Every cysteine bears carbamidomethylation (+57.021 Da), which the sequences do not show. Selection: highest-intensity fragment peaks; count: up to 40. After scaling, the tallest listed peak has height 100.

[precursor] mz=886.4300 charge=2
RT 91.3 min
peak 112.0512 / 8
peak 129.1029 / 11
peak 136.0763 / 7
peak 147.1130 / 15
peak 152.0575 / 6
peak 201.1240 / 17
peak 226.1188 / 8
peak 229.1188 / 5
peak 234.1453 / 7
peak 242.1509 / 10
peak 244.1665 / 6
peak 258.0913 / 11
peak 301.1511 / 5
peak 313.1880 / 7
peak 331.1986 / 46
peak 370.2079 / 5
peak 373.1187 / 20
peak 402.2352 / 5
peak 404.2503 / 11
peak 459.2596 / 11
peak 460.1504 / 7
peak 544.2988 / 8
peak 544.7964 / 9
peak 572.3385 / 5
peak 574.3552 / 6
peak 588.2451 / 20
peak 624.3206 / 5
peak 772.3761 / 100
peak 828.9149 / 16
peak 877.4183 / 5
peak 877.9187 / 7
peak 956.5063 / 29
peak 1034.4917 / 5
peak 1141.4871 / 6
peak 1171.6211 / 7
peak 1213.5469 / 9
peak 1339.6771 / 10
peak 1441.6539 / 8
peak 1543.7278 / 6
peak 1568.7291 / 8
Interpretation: DLPCDSKPESALGAPSK (99%)
Modifications: only the fixed ones | Calculated monoisotopic mass: 1770.8458 Da | Bonds covered: 10 of 16 | Protein's organism: Homo sapiens | Neutral mass: 1770.845 Da | Residues the ladder does not order: P3-D5, S6-K7, P8-A11
Peaks accounted for: 147.11 -> y1; 234.15 -> y2; 331.20 -> y3; 402.24 -> y4; 459.26 -> y5; 572.34 -> y6; 956.51 -> y10; 1171.62 -> y12; 1543.73 -> y15; 772.38 -> y15^2; 828.91 -> y16^2; 229.12 -> b2; 1441.65 -> b14; 129.10 -> y1-H2O; 313.19 -> y3-H2O; 201.12 -> a2; 877.42 -> p-H2O^2; 877.92 -> p-NH3^2; 226.12 -> int(GAP); 242.15 -> int(ALG); 258.09 -> int(PC); 373.12 -> int(PCD); 460.15 -> int(PCDS); 588.25 -> int(PCDSK)

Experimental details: Species of origin: Homo sapiens. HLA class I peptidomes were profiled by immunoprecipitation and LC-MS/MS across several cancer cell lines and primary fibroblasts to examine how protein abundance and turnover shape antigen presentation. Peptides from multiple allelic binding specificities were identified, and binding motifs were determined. Experimental condition: material: cells; extract: HLA class I bound peptides (immunoprecipitation); fraction: SCX fraction 1. The fragmentation method was HCD.